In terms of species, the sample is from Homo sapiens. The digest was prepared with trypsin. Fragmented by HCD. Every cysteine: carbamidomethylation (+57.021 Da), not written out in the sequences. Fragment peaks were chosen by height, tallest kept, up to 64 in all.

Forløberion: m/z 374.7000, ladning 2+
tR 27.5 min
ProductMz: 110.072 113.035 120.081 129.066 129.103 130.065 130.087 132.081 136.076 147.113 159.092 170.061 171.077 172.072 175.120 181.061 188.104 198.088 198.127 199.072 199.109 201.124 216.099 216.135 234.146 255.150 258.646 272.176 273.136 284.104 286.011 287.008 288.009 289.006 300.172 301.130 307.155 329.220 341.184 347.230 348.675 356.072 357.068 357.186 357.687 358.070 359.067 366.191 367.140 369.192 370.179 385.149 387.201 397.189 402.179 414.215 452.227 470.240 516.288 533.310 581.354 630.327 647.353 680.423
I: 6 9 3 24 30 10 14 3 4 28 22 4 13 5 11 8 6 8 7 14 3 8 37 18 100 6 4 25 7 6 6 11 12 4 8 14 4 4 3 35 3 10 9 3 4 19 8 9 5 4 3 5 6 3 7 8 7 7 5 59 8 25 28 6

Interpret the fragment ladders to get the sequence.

Charge 2+ and m/z 374.7000 put the neutral mass of the precursor at 747.385 Da.

Start at 19.018 (water plus a proton) and follow the y series from the C-terminus:
y1 147.113: +128.095 = K
y2 234.146: +87.033 = S
y3 347.230: +113.084 = L/I
y4 533.310: +186.080 = W
y5 647.353: +114.043 = N
What remains between the final y ion and the whole peptide (MH+)? 101.04 = T

b ladder as read from the N-terminus, with a proton (1.007) as the base:
b2 216.099: +215.092 = a gap that fits N + T, or Q + S (order open)
b3 402.179: +186.080 = W
Subtracting water and the last b ion from MH+: 328.20 = residues not identified by this step

The matched sequence, TNWISK, has a theoretical mass of 747.392 Da. The steps do not tell L from I, so the letters chosen there are not shown by the ladders.

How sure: 90%
What each peak is:
y1	147.11
y2	234.15
y3	347.23
y4	533.31
y5	647.35
b2	216.10
b3	402.18
y1-18	129.10
y1-17	130.09
y2-18	216.14
y3-18	329.22
y4-17	516.29
y4-17(2+)	258.65
y5-17	630.33
b2-18	198.09
b2-17	199.07
b3-17	385.15
a2	188.10
precursor-17(2+)	366.19
internal IS	201.12
internal WI-28	272.18
internal NW-28	273.14
internal WI	300.17
internal NW	301.13
internal NWI	414.22
immonium W	159.09